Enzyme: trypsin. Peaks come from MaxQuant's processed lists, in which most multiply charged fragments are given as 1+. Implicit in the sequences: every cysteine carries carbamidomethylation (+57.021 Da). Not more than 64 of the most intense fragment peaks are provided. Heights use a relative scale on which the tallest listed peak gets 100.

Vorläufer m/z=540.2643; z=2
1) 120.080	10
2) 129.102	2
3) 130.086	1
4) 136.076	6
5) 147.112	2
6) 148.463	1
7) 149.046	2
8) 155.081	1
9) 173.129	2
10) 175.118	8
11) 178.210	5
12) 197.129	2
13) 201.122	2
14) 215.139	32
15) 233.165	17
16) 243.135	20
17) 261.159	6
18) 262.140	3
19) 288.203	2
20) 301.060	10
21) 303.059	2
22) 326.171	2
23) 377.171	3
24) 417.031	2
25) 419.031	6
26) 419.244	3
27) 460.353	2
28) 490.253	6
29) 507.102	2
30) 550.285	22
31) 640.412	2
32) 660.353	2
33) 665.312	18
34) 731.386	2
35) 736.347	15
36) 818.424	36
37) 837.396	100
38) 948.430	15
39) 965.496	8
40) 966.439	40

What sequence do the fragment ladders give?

The 2+ precursor ion, m/z 540.2643, has neutral mass 1078.514 Da.

The y ions, taken from the C-terminus, build up from water plus a proton (19.018):
y1 175.118: +156.100 = R
y2 288.203: +113.085 = L/I
y3 419.244: +131.041 = M
y4 550.285: +131.041 = M
y5 665.312: +115.027 = D
y6 736.347: +71.035 = A
y7 837.396: +101.049 = T
y8 966.439: +129.043 = E
From: last y ion; to: whole peptide (MH+); difference: 113.08 = L/I

Calculated mass 1078.515 Da; matched peptide IETADMMLR. The ladders do not distinguish L from I.

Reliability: 99%
Ions assigned:
y1: 175.118
a2: 215.139
b2: 243.135
y2: 288.203
b3-18: 326.171
y3: 419.244
y4: 550.285
y5: 665.312
y6: 736.347
y7: 837.396
y8-18: 948.430
y8: 966.439